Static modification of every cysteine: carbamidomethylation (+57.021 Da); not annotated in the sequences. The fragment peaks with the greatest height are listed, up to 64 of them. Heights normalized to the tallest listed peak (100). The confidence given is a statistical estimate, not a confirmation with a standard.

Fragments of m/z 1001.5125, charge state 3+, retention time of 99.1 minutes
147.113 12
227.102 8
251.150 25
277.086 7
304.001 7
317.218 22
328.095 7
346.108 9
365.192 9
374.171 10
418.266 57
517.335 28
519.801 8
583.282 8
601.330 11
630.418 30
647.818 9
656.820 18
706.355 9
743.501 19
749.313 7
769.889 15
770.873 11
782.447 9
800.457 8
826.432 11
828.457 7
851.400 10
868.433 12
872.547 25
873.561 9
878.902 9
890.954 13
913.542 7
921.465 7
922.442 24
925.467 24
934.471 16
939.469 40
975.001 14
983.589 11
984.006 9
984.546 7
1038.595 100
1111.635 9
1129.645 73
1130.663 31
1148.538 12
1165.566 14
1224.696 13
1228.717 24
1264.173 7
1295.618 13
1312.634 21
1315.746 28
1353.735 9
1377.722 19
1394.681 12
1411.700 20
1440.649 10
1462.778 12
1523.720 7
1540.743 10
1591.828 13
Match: QFAAIHAEAPEFVEM[+15.9949]SVEQEILVTGIK
Confidence in the match: 0.99
Not ruled out: none
PTMs: oxidation on M15
Chemical formula: C135H212N32O43S
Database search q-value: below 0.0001
Protein's organism: Bos taurus
Neutral mass: 3001.516 Da
Residues the ladder does not order: Q1-E8, E18-Q19, G25-I26
Peak identities:
147.11 y(1)
227.10 int PE
251.15 int IH
277.09 int EM[+15.9949]
317.22 y(3)
374.17 int PEF
418.27 y(4)
517.34 y(5)
583.28 b(11)(2+)
630.42 y(6)
647.82 b(12)-H2O(2+)
656.82 b(12)(2+)
706.36 b(13)(2+)
743.50 y(7)
749.31 int PEFVEM[+15.9949]
770.87 b(14)(2+)
851.40 b(8)-NH3
868.43 b(8)
872.55 y(8)
878.90 b(16)-H2O(2+)
921.47 b(9)-H2O
922.44 b(9)-NH3
939.47 b(9)
975.00 y(17)-H2O(2+)
984.01 y(17)(2+)
1111.64 y(10)-H2O
1129.65 y(10)
1148.54 b(11)-NH3
1165.57 b(11)
1228.72 y(11)
1312.63 b(12)
1315.75 y(12)
1394.68 b(13)-NH3
1411.70 b(13)
1462.78 y(13)
1523.72 b(14)-NH3
1540.74 b(14)
1591.83 y(14)

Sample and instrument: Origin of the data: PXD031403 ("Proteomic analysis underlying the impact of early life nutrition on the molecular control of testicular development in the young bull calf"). Taxon: Bos taurus. Conditions of this sample: material: testes parenchyma. Peptides were generated by digestion with trypsin. Instrument: Q Exactive, HCD.